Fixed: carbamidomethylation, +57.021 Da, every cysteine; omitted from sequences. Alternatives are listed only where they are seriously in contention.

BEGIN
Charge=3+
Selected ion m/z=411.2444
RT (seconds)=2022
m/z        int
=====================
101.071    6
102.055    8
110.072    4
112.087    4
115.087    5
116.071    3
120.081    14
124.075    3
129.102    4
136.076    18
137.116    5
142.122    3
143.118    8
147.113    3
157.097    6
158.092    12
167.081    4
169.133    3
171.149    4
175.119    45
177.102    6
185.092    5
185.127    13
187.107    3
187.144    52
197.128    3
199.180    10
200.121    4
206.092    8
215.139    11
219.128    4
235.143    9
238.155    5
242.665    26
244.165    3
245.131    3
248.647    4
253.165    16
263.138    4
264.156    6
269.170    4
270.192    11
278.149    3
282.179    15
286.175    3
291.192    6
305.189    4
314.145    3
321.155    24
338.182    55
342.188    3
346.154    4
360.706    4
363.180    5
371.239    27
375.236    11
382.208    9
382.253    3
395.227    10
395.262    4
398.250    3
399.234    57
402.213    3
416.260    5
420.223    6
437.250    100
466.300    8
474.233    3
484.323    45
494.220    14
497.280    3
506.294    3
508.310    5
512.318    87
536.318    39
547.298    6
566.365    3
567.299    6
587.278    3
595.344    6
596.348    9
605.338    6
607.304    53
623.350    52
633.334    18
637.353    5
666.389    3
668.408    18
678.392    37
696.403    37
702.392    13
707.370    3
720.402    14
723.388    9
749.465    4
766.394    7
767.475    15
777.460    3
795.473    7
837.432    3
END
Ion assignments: y1 +R at 175.119, y2 +Y at 338.182, y3 +V at 437.250, y3 2+ at 219.128, y4 +V at 536.318, y5 +S at 623.350, y6 +P at 720.402, y6 2+ at 360.706, b2 +LR at 270.192, b3 +E at 399.234, b3 2+ at 200.121, b4 +I at 512.318, b5 2+ +P at 305.189, b6 +S at 696.403, b7 +V at 795.473, y1-NH3 at 158.092, y2-NH3 at 321.155, y3-NH3 at 420.223, y5-H2O at 605.338, y6-H2O at 702.392, b2-NH3 at 253.165, b3-NH3 at 382.208, b6-H2O at 678.392, b7-H2O at 777.460, a3 at 371.239, a4 at 484.323, a6 at 668.408, a7 at 767.475, int(PS-CO) at 157.097, int(PS-H2O) at 167.081, int(PS) at 185.092, int(SV) at 187.107, int(VY-CO) at 235.143, int(VY) at 263.138, int(SVV) at 286.175, Imm-E at 102.055, Imm-R-NH3 at 112.087, Imm-Y at 136.076
Top candidate: LREIPSVVYR
Certainty: 0.99
Elemental formula: C56H94N16O15; Share of listed intensity explained: 64%; Backbone bonds with an ion: 8 of 9; Source protein: Leucine-rich repeat protein SHOC-2 (SHOC2, Q9UQ13); Taxon: Homo sapiens; Observed mass: 1230.711 Da; Residues the ladder does not order: L1-R2

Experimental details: Sample origin: Homo sapiens. Experimental condition: strain: HEK293; material: cells; extract: total proteome; method: SILAC labelling; fraction: 08. Cleaved with trypsin. Frag. method: HCD.